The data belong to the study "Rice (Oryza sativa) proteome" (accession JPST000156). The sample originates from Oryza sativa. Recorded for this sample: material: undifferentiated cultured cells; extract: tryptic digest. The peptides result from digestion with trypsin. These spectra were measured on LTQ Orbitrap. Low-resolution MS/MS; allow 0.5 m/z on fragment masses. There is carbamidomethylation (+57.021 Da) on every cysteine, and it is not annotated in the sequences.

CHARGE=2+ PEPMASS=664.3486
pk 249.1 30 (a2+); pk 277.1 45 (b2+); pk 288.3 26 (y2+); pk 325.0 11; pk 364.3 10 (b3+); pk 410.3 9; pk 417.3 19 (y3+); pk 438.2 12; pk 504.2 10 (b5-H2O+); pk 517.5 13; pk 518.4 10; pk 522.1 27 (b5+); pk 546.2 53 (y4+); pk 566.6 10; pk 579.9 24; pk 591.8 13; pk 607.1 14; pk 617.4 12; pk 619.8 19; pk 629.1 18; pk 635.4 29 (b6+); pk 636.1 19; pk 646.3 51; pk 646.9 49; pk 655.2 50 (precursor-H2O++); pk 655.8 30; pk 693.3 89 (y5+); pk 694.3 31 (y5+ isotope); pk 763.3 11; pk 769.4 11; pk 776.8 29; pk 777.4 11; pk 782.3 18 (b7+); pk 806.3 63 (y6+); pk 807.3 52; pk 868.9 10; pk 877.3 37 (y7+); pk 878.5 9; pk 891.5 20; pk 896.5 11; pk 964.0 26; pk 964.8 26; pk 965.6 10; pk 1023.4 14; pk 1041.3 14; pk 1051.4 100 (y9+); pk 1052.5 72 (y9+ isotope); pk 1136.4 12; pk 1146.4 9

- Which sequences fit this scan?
  YLSSALFEELR
Certainty: 99%

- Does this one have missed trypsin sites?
  Missed cleavages: none.

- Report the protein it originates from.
  Cysteine synthase (OsJ_13780, A3AQX8), residues 364 to 374; the same sequence is also encoded elsewhere (other genes: 1).